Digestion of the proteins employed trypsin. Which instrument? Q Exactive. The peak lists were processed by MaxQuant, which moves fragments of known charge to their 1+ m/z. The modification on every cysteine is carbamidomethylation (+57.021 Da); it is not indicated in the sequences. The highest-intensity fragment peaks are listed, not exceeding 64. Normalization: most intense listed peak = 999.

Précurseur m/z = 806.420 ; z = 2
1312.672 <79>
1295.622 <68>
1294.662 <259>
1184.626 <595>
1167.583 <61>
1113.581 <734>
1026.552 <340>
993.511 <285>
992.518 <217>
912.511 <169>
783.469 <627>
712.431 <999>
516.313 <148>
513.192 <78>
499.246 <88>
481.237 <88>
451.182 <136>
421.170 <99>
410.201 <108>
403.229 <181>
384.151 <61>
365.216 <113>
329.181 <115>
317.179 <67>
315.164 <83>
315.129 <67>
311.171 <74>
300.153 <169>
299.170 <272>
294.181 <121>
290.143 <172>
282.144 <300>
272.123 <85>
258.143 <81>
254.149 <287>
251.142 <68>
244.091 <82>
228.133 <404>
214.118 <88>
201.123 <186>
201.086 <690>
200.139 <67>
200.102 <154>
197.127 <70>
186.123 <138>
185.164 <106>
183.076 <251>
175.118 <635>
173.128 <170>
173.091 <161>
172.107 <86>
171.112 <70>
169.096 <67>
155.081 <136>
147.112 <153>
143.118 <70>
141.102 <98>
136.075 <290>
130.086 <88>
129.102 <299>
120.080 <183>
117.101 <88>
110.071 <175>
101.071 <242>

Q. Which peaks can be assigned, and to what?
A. y1 +R at 175.12, y2 +D at 290.14, y3 +L at 403.23, y4 +L at 516.31, y6 +PV at 712.43, y7 +A at 783.47, y8 +E at 912.51, y9 +N at 1026.55, y10 +S at 1113.58, y11 +A at 1184.63, y12 +Q at 1312.67, b2 +EA at 201.09, b3 +V at 300.15, b5 +QA at 499.25, y11-NH3 at 1167.58, y12-H2O at 1294.66, b2-H2O at 183.08, b3-H2O at 282.14, b4-H2O at 410.20, b5-H2O at 481.24, a2 at 173.09, AP-CO internal at 141.10, AV-CO internal at 143.12, AP internal at 169.10, AV internal at 171.11, QA-CO internal at 172.11, PV internal at 197.13, QA internal at 200.10, VQ-CO internal at 200.14, VQ internal at 228.13, NE internal at 244.09, AVQ internal at 299.17, NEA internal at 315.13, imm. Q at 101.07

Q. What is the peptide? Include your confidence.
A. EAVQASNEAPVLLDR
Match confidence: almost certain

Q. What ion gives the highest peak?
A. The m/z 712.431 peak is y6, meaning the last 6 residues (PVLLDR), charge 1+.

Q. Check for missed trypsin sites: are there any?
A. None.

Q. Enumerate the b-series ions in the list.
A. b2, b3 and b5.

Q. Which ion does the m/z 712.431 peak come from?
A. The identity of the m/z 712.431 peak is y6: the last 6 residues (PVLLDR), charge 1+.